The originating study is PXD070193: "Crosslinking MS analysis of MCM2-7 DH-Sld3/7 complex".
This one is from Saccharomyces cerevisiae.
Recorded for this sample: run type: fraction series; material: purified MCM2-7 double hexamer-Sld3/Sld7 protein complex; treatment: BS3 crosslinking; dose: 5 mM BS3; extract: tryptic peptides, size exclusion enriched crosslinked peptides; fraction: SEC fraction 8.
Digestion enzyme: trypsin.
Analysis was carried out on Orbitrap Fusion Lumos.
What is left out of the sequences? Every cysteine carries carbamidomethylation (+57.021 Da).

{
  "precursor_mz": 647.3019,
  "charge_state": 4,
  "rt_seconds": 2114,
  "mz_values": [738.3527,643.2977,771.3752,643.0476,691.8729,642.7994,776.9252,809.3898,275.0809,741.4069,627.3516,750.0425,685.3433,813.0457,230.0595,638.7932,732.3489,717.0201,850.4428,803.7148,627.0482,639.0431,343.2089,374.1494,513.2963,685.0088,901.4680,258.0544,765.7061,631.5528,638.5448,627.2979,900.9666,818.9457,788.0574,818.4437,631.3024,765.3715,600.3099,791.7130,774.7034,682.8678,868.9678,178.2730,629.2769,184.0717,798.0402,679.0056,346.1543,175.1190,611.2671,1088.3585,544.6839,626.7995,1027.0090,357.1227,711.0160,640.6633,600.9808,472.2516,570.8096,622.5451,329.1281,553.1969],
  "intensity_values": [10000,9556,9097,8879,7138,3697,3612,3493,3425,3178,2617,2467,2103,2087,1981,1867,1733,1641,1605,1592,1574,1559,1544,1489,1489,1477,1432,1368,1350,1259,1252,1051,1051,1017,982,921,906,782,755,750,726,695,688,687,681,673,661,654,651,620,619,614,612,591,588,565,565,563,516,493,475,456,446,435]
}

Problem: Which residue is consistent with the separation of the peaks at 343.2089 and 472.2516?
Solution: Taking the difference yields 129.0427, in agreement with glutamate (E), residue mass 129.0426.

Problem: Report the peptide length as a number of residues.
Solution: It contains 22 residues.

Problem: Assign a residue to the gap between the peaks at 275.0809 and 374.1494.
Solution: Delta = 99.0685; match: valine (V) (residue mass 99.0684).

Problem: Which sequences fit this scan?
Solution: CNVCDHTM(ox)AVEIDRGVIQEPAR - 99%

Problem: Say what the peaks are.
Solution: 738.3527 y19^3+ | 643.2977 precursor-17^4+ 13C | 771.3752 y20^3+ | 643.0476 precursor-17^4+ | 691.8729 y12^2+ | 642.7994 precursor-18^4+ | 776.9252 y14^2+ | 809.3898 y21^3+ | 275.0809 b2 | 741.4069 y13^2+ | 627.3516 y11^2+ | 685.3433 y18^3+ 13C | 850.4428 y15^2+ | 343.2089 y3 | 374.1494 b3 | 513.2963 y9^2+ | 685.0088 y18^3+ | 901.4680 y16^2+ 13C | 258.0544 b2-17 | 631.5528 precursor-64^4+ 13C | 900.9666 y16^2+ | 818.9457 y15-64^2+ 13C | 818.4437 y15-64^2+ | 631.3024 precursor-64^4+ | 600.3099 y5 | 682.8678 y12-18^2+ | 868.9678 y16-64^2+ | 346.1543 a3 | 175.1190 y1 | 1088.3585 b9-17 | 544.6839 b9-17^2+ | 1027.0090 y18^2+ | 357.1227 b3-17 | 600.9808 y16^3+ | 472.2516 y4 | 570.8096 y10^2+ | 553.1969 b9^2+

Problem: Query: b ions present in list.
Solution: b2, b3 and b9.

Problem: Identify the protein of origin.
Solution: DNA replication licensing factor MCM4 (MCM4, P30665), residues 349 to 370.

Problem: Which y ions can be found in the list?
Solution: y1, y3, y4, y5, y9, y10, y11, y12, y13, y14, y15, y16, y18, y19, y20 and y21.

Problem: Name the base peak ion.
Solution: At m/z 738.3527 the ion is y19^3+, which denotes the last 19 residues (CDHTMAVEIDRGVIQEPAR), charge 3+.